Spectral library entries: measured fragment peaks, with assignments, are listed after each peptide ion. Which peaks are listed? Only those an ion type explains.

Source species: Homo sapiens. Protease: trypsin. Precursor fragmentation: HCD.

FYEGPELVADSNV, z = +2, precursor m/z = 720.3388
#1 (102.055, 14) [Imm-E]
#2 (118.086, 11) [y1]
#3 (120.081, 100) [Imm-F]
#4 (136.075, 57) [Imm-Y]
#5 (215.102, 11) [y2-NH3]
#6 (232.129, 17) [y2]
#7 (274.103, 5) [int ADS]
#8 (283.143, 34) [a2]
#9 (284.124, 10) [int EGP]
#10 (286.139, 9) [int VAD]
#11 (311.138, 12) [b2]
#12 (319.160, 6) [y3]
#13 (340.186, 18) [int PEL]
#14 (397.207, 8) [int GPEL]
#15 (413.165, 7) [int EGPE]
#16 (439.254, 6) [int PELV]
#17 (487.215, 7) [y5-H2O]
#18 (488.198, 8) [y5-NH3]
#19 (505.226, 5) [y5]
#20 (625.318, 6) [int PELVAD]
#21 (723.296, 6) [b6]
#22 (836.378, 14) [b7]
Match confidence: 99%

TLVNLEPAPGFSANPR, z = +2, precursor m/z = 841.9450
#1 (120.081, 11) [Imm-F]
#2 (175.119, 4) [y1]
#3 (187.144, 19) [a2]
#4 (200.139, 5) [int NL-CO]
#5 (214.119, 9) [int VN]
#6 (215.139, 30) [b2]
#7 (226.119, 6) [int APG]
#8 (228.134, 9) [int NL]
#9 (243.134, 3) [int LE]
#10 (272.172, 5) [y2]
#11 (314.207, 6) [b3]
#12 (327.203, 7) [int LVN]
#13 (357.177, 6) [int NLE]
#14 (411.223, 3) [b4-NH3]
#15 (423.215, 3) [y8^2]
#16 (428.249, 8) [b4]
#17 (541.335, 5) [b5]
#18 (845.426, 15) [y8]
#19 (916.458, 3) [y9]
#20 (1013.517, 100) [y10]
#21 (1124.552, 3) [y11-H2O]
#22 (1142.560, 19) [y11]
#23 (1255.640, 5) [y12]
#24 (1369.683, 8) [y13]
Match confidence: 99%